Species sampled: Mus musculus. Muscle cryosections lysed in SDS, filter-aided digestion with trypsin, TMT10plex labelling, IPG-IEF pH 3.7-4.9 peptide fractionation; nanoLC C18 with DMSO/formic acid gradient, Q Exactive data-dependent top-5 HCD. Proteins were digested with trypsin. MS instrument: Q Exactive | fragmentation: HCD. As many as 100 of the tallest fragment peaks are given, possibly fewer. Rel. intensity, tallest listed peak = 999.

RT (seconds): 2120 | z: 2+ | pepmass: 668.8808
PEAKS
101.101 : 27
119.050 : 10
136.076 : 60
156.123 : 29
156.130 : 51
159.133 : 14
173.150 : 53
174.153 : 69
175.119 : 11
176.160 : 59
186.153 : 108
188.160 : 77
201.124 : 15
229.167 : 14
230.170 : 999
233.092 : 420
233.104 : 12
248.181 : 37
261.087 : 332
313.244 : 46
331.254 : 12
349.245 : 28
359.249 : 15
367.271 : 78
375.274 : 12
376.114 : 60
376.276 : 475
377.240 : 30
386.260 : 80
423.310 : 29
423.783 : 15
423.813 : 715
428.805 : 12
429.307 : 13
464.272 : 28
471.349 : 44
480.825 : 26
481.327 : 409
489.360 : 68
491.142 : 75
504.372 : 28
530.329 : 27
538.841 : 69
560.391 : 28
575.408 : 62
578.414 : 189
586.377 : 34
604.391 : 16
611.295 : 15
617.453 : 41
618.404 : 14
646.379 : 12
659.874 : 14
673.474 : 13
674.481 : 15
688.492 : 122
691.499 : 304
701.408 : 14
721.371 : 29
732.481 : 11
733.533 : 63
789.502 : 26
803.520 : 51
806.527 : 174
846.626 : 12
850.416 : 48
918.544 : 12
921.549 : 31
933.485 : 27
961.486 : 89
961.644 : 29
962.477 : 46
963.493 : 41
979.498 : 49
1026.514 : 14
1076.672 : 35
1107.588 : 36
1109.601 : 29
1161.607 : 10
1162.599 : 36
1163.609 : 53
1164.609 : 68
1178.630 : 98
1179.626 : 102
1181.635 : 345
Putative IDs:
  (+42.01)-MSDDIK(+229.16)K(+229.16) (prob. 95%)
Modifications: acetylation on the N-terminus, a TMT 6/10/11-plex tag on K6 and a TMT 6/10/11-plex tag on K7
Calculated monoisotopic mass: 1335.7474 Da
Backbone bonds with an ion: 5 of 6
Protein: Focadhesin (Focad, A2AKG8)
Residues: 1-7
Organism: Mus musculus
Neutral mass: 1335.747 Da
Labelled peaks:
230.170 whole tag
233.092 a2
261.087 b2
359.249 y1-NH3
376.114 b3
376.276 y1
481.327 y4 2+
491.142 b4
530.329 y5-NH3 2+
538.841 y5 2+
586.377 internal-DIK(+229.16)
659.874 p-H2O 2+
701.408 internal-DDIK(+229.16)
733.533 y2
846.626 y3
933.485 a6
961.486 b6
961.644 y4
1076.672 y5